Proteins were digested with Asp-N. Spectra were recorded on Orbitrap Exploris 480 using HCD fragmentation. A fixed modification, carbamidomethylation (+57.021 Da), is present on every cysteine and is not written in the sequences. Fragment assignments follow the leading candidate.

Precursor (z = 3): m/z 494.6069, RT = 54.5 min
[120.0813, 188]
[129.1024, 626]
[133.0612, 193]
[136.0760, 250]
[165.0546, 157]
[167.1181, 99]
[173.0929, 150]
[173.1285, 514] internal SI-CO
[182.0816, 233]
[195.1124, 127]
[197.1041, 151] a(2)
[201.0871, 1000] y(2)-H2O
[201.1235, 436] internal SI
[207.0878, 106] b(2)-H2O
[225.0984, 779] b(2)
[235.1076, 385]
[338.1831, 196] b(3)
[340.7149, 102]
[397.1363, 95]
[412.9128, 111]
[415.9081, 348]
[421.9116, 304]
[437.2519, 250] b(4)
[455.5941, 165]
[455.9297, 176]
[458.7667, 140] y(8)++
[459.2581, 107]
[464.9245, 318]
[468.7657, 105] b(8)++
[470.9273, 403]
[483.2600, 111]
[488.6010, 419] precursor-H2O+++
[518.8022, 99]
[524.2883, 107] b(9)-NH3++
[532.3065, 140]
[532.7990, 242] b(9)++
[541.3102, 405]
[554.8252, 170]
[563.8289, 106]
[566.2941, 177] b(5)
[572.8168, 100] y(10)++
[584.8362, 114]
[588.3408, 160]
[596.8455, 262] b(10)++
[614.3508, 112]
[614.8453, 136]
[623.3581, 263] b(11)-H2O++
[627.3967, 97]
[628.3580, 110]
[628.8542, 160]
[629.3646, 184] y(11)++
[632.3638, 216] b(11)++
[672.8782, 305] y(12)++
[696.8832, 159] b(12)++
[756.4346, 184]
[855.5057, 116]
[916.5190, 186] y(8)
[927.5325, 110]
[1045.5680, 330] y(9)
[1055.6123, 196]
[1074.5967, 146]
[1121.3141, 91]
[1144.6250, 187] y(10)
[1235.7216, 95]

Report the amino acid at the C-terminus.
A, that is, alanine.

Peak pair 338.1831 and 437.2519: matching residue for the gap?
A residue mass of 99.0684, that of valine (V), matches the observed gap of 99.0688.

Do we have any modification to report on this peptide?
No, nothing to report.

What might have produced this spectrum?
#1 HSIVETLRQKAEA: 99%